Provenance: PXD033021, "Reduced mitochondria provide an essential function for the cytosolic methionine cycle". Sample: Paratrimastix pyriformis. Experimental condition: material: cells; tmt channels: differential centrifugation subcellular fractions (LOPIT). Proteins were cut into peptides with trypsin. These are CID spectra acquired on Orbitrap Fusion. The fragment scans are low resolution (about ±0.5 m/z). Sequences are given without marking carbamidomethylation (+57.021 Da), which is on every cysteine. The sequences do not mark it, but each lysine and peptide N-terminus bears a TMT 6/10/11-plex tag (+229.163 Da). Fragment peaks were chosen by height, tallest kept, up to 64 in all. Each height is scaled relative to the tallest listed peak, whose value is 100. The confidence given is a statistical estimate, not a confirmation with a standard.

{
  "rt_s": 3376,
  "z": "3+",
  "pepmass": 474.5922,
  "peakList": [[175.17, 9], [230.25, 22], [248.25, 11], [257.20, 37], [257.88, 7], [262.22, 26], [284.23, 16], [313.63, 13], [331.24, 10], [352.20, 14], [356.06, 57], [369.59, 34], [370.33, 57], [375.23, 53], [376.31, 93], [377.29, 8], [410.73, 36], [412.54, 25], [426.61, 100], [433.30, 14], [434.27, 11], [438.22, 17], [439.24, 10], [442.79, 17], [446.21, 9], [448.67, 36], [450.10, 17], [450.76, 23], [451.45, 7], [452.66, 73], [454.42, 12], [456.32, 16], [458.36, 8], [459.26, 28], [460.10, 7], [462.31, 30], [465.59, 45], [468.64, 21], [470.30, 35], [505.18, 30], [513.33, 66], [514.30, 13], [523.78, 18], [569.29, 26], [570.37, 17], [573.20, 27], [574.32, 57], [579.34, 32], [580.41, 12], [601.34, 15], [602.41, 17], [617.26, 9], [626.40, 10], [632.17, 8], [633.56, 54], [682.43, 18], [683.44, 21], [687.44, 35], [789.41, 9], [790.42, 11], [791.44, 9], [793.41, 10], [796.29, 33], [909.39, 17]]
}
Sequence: CDQYLHK [high]
PTMs: only the fixed ones | Calculated monoisotopic mass: 1420.7539 Da | Share of listed intensity explained: 23% | Backbone bonds with an ion: 5 of 6 | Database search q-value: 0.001 | From protein: Nucleolar protein 9 (PAPYR_1844, A0ABQ8URE1) | Position in protein: 666-672 | Residues whose order the peaks leave open: C1-D2
Assignments:
ion	m/z
y2^2+	257.20
y1	376.31
y1 M+1	377.29
y5^2+	459.26
precursor-H2O^3+	468.64
b2	505.18
y2	513.33
y2 M+1	514.30
b6^2+	523.78
y3	626.40
y4	789.41
b4	796.29
b5	909.39